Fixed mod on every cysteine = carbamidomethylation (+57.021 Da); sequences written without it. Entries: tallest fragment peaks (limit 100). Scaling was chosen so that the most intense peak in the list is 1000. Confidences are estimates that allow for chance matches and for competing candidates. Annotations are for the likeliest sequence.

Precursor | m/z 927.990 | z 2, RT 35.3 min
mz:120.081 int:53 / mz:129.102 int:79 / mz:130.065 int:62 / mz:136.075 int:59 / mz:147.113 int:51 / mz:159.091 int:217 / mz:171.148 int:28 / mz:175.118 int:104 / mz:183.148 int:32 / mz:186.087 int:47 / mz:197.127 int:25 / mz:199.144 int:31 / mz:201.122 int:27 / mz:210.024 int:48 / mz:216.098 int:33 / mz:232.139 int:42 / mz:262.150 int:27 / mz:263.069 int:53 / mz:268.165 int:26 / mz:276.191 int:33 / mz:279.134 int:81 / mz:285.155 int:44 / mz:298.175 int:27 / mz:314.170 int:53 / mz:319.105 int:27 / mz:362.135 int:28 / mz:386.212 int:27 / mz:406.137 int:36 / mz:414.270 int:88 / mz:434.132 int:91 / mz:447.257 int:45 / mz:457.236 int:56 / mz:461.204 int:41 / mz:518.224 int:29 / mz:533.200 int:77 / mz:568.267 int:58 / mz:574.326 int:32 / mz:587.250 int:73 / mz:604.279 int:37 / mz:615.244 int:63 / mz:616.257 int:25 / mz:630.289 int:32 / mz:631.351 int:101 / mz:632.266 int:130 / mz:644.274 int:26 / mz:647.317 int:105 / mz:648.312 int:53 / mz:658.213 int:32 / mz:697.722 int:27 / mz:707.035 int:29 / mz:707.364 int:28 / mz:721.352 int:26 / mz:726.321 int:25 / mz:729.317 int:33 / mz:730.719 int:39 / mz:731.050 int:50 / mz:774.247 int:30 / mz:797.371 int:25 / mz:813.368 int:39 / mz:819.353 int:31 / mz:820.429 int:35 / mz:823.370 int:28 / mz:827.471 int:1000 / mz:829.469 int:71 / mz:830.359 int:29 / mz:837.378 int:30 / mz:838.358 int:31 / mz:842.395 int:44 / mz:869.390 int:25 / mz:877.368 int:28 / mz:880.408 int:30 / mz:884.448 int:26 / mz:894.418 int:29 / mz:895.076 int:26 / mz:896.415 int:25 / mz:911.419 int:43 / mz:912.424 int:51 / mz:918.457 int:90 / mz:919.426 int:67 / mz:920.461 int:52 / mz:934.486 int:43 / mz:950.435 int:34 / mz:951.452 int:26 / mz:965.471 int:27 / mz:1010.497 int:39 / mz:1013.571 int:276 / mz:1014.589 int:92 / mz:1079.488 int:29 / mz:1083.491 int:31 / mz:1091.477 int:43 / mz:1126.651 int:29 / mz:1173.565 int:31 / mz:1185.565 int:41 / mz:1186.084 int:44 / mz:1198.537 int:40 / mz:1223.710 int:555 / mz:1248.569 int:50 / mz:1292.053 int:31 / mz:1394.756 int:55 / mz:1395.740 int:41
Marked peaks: 175.12 is y(1), 232.14 is y(2), 574.33 is y(6), 631.35 is y(7), 827.47 is y(9), 1013.57 is y(11), 1126.65 is y(12), 1223.71 is y(13), 1394.76 is y(15), 199.14 is b(2), 314.17 is b(3), 461.20 is b(4), 518.22 is b(5), 632.27 is b(6), 729.32 is b(7), 842.40 is b(8), 568.27 is b(6)-CH4SO, 615.24 is b(6)-NH3, 911.42 is b(9)-H2O, 912.42 is b(9)-NH3, 1010.50 is b(10)-H2O, 171.15 is a(2), 186.09 is int GGA, 197.13 is int VP, 201.12 is int LS, 263.07 is int DM[Oxidation], 285.16 is int VGGA, 298.18 is int PLS, 319.11 is int M[Oxidation]GN, 362.14 is int VDM[Oxidation], 434.13 is int DM[Oxidation]GN
Candidates, best first:
  VVDM[Oxidation]GNPLSVPVGGATLGR, 0.99
PTMs: oxidation on M4; Explained intensity: 51%; Backbone bonds with an ion: 12 of 18; Taxon: Arabidopsis thaliana; Observed mass: 1853.965 Da; Termini: one end was not made by the enzyme; Residues whose order the peaks leave open: S9-V10, P11-V12, G14-L17

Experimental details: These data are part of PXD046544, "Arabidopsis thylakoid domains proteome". The sample was obtained from Arabidopsis thaliana. Digestion enzyme: trypsin. Instrument: Q Exactive; fragmentation: HCD.